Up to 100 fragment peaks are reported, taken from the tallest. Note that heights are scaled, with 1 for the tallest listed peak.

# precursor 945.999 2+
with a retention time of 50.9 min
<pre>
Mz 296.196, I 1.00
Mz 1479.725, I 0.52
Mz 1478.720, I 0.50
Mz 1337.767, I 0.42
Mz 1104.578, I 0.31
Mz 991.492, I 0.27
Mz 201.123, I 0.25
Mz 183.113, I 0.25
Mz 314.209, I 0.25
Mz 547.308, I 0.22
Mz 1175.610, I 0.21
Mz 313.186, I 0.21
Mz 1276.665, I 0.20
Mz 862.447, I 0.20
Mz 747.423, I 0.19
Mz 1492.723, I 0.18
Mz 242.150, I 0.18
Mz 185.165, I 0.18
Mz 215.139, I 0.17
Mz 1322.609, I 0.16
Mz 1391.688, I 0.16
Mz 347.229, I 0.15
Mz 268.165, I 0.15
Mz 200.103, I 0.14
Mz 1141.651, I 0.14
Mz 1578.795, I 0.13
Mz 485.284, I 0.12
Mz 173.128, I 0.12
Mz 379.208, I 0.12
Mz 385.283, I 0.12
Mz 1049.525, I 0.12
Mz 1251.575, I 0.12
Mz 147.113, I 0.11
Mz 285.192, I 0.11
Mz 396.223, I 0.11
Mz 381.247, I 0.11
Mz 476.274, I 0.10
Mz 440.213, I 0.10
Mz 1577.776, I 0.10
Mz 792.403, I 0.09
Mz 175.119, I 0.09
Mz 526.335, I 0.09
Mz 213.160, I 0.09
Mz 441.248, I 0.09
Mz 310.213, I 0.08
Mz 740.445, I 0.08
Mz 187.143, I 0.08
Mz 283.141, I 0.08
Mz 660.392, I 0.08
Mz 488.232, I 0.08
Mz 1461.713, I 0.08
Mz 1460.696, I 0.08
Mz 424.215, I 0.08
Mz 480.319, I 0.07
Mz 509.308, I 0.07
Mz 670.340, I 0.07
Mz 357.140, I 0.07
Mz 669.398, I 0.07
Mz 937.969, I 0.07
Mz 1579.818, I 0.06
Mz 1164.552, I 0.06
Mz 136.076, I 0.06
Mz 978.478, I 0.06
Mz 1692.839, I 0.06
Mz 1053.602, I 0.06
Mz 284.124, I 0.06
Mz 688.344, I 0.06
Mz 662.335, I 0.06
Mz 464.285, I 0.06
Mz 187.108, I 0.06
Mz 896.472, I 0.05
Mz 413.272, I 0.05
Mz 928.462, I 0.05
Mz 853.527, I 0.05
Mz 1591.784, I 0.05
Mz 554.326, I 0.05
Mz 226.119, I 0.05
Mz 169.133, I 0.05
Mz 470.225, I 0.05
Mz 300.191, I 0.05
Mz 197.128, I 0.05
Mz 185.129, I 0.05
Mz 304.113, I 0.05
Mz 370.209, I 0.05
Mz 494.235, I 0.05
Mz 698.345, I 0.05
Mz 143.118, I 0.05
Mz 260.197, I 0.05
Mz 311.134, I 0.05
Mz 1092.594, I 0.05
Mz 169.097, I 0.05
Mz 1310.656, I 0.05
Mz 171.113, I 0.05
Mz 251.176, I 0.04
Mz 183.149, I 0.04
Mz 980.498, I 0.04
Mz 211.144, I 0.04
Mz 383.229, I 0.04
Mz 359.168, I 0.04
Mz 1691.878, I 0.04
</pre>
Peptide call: VTLVSDTALEDSLAESLK
Confidence: 99%
Modifications: none
Chemical formula: C81H139N19O32
Calculated mass: 1889.9834 Da
Intensity explained: 54%
Bonds covered: 17 of 17
Neutral mass: 1889.983 Da
Peak identities:
y1	147.113
int. VS-H2O	169.097
a2	173.128
b2-H2O	183.113
int. AL	185.129
int. LV-CO	185.165
int. VS	187.108
int. TL-CO	187.143
int. TL-H2O	197.128
b2	201.123
int. LV	213.160
int. TL	215.139
y2	260.197
b3-H2O	296.196
int. LVS	300.191
int. SDT	304.113
b3	314.209
y3	347.229
a4	385.283
b4	413.272
y4	476.274
y5	547.308
y6	660.392
y7	747.423
y8	862.447
y17^2	896.472
y9	991.492
y10	1104.578
y11	1175.610
y12	1276.665
y13	1391.688
y14-H2O	1460.696
y14	1478.720
y14 iso1	1479.725
y15	1577.776

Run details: The digestion used trypsin. For these measurements the instrument was Q Exactive.